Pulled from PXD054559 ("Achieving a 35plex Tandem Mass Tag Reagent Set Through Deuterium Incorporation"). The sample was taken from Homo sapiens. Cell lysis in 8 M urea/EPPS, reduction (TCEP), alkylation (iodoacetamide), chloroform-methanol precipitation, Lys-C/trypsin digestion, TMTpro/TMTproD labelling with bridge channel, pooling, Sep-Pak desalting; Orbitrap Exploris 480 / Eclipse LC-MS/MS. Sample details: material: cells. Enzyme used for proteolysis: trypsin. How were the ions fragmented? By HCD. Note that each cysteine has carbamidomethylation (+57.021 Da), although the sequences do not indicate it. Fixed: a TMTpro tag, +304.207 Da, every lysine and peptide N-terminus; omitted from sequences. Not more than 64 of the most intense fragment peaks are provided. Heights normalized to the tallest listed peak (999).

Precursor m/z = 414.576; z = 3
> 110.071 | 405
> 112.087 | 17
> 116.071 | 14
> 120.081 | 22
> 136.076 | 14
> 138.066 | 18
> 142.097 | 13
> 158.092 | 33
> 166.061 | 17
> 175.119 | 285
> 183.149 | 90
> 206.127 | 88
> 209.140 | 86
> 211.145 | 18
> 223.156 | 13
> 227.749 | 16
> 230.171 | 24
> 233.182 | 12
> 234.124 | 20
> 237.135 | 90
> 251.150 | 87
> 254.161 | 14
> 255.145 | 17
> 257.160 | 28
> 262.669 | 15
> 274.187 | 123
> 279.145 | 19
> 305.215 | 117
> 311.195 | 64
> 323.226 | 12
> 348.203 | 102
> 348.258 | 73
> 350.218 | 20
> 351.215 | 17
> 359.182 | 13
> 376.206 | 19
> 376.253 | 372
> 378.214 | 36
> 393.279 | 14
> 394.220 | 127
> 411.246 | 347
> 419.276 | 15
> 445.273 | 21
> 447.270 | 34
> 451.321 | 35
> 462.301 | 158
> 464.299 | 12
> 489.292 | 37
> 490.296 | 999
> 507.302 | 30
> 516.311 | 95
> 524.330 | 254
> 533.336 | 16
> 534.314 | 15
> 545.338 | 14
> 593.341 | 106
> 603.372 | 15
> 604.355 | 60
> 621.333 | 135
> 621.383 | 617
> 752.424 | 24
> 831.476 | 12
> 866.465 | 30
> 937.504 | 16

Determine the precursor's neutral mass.
1240.706 Da, from (m/z − 1.00728) × 3.

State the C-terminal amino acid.
Arginine [R].

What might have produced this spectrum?
ANMPLHVR
Estimated probability: 99%
Lower-ranked matches: n/a

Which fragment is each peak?
175.119: y_1 | 274.187: y_2 | 411.246: y_3 | 206.127: y_3²⁺ | 524.330: y_4 | 262.669: y_4²⁺ | 621.383: y_5 | 311.195: y_5²⁺ | 752.424: y_6 | 866.465: y_7 | 376.253: b_1 | 490.296: b_2 | 621.333: b_3 | 831.476: b_5 | 158.092: y_1-NH3 | 257.160: y_2-NH3 | 394.220: y_3-NH3 | 507.302: y_4-NH3 | 604.355: y_5-NH3 | 348.258: a_1 | 462.301: a_2 | 593.341: a_3 | 183.149: int. PL-CO | 209.140: int. HV-CO | 211.145: int. PL | 223.156: int. LH-CO | 237.135: int. HV | 251.150: int. LH | 348.203: int. PLH | 350.218: int. LHV | 447.270: int. PLHV | 110.071: imm H | 112.087: imm R-NH3 | 305.215: intact tag

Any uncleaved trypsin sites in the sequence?
No missed sites.

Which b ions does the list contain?
b1, b2, b3 and b5.